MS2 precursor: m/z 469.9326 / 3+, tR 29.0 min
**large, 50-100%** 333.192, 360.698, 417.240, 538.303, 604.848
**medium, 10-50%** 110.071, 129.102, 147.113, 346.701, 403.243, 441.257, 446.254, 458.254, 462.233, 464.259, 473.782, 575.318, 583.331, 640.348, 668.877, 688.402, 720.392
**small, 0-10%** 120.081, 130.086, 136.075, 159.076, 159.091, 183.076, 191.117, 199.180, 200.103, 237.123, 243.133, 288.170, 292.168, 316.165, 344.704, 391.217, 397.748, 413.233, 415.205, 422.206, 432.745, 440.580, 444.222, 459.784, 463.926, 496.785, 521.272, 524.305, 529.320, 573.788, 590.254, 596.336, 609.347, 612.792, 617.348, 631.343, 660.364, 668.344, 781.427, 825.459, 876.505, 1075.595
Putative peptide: AQGRVAHLIEWK
Confidence: very strong
Runners-up: none in contention
Mods: none
Formula: C64H102N20O16
Bond coverage: 8 of 11
Fragment ions: imm H (110.07), y1-H2O+ (129.10), y1-NH3+ (130.09), y1+ (147.11), imm W (159.09), b2-NH3+ (183.08), b2+ (200.10), int. IE (243.13), b6++ (292.17), y2-NH3+ (316.17), y2+ (333.19), y5++ (344.70), b7++ (360.70), b8++ (417.24), int. QGRV (441.26), y3-H2O+ (444.22), y11+++ (446.25), y3+ (462.23), prec-H2O+++ (463.93), prec-NH3+++ (464.26), b9++ (473.78), b10++ (538.30), y4+ (575.32), b6+ (583.33), y10-NH3++ (596.34), y10++ (604.85), b11++ (631.34), y11-NH3++ (660.36), y11++ (668.88), y5+ (688.40), b7+ (720.39), y6+ (825.46), b10+ (1075.60)

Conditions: Experimental condition: run type: standard. The peptide ions were fragmented by HCD. The peptides are synthetic standards.